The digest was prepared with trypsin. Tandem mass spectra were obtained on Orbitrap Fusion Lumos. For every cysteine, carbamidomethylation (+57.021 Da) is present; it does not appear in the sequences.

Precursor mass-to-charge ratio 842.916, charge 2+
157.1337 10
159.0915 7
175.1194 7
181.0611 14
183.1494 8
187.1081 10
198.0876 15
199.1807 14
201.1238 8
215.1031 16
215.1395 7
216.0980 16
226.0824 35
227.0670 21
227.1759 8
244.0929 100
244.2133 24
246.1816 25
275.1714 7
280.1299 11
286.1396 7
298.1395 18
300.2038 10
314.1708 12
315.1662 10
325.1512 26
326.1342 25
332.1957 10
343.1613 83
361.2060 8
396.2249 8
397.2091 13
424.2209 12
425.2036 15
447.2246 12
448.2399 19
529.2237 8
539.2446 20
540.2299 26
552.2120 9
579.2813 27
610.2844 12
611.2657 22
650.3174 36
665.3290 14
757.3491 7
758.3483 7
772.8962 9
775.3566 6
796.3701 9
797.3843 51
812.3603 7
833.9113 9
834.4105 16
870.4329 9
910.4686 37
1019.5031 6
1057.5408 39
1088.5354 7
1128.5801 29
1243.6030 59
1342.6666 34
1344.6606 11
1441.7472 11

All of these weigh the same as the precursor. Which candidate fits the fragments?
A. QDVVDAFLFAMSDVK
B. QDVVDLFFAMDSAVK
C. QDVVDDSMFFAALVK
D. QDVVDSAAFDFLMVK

A, peptide QDVVDAFLFAMSDVK. Count the b and y ions that match: 15 for A, 8 for B, 7 for C and 7 for D.

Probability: 0.99
Ions assigned: 246.1816: y2, 361.2060: y3, 448.2399: y4, 579.2813: y5, 650.3174: y6, 797.3843: y7, 910.4686: y8, 1057.5408: y9, 1128.5801: y10, 1243.6030: y11, 1342.6666: y12, 1441.7472: y13, 244.0929: b2, 343.1613: b3, 775.3566: b7, 447.2246: y8-NH3++, 226.0824: b2-H2O, 227.0670: b2-NH3, 325.1512: b3-H2O, 326.1342: b3-NH3, 424.2209: b4-H2O, 425.2036: b4-NH3, 539.2446: b5-H2O, 540.2299: b5-NH3, 610.2844: b6-H2O, 611.2657: b6-NH3, 757.3491: b7-H2O, 870.4329: b8-H2O, 1088.5354: b10-H2O, 216.0980: a2, 315.1662: a3, 833.9113: prec-H2O++, 834.4105: prec-NH3++, 187.1081: int. DV-CO, 215.1031: int. DV, 286.1396: int. VDA, 314.1708: int. DVV, 332.1957: int. AFL